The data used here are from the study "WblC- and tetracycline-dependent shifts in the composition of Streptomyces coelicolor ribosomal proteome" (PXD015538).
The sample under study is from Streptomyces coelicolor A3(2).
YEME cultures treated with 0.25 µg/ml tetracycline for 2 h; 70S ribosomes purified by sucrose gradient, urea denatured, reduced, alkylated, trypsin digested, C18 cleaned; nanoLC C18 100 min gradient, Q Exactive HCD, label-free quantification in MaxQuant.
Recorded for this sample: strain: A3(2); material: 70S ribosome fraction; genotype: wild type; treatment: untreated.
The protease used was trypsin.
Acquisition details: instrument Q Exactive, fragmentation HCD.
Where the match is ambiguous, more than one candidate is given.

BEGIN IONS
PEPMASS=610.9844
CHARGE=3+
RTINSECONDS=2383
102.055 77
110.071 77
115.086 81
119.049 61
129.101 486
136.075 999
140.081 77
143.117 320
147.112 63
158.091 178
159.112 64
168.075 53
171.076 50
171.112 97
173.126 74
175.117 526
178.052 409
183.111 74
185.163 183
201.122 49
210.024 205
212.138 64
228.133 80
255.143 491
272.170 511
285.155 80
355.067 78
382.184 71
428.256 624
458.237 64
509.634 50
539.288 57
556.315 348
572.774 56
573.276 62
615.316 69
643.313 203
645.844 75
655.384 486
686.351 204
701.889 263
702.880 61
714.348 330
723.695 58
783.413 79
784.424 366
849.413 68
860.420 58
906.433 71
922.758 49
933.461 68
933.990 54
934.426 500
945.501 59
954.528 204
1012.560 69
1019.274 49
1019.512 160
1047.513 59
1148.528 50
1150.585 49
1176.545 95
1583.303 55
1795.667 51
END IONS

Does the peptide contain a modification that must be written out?
No, there is none to report.

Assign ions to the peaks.
175.117: y1 +R, 272.170: y2 +P, 428.256: y4 +GV, 556.315: y5 +Q, 655.384: y6 +V, 784.424: y7 +E, 954.528: y9 +GL, 643.313: b6, 714.348: b7 +A, 934.426: b9 +YG, 1047.513: b10 +L, 1176.545: b11 +E, 158.091: y1-NH3, 255.143: y2-NH3, 539.288: y5-NH3, 159.112: a2, 615.316: a6, 686.351: a7, 906.433: a9, 1019.512: a10, 143.117: internal GL-CO, 171.112: internal GL, 228.133: internal VQ, 285.155: internal VQG, 102.055: imm. E, 136.075: imm. Y

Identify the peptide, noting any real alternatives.
SVRDNAAYGLEVQGVPR - very high

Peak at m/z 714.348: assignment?
m/z 714.348 is assigned as b7, that is, the first 7 residues (SVRDNAA), charge 1+.